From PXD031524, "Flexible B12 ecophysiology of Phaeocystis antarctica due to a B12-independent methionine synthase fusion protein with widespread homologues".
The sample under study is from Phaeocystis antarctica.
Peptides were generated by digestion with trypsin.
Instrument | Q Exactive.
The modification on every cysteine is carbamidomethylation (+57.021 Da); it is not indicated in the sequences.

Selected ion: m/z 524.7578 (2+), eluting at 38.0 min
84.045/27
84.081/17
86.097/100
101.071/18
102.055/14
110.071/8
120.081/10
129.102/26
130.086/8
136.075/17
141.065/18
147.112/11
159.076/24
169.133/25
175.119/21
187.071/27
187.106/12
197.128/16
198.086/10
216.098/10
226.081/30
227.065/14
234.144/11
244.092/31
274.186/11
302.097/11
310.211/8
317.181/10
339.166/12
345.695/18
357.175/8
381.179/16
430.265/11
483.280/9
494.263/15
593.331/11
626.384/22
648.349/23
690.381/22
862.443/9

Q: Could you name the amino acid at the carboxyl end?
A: Arginine (R)

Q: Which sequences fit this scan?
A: GEDVTCLVR, 99%

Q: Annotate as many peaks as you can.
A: E-H2O immonium at 84.045 | L/I immonium at 86.097 | E immonium at 102.055 | a2 at 159.076 | y1 at 175.119 | b2 at 187.071 | y2 at 274.186 | b3 at 302.097 | y5 at 648.349 | y7 at 862.443

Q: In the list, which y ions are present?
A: y1, y2, y5 and y7.

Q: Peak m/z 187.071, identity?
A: m/z 187.071 corresponds to b2, i.e. the first 2 residues (GE), charge 1+.

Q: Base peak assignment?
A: The annotation at m/z 86.097 is L/I immonium, which stands for the immonium ion of leucine or isoleucine.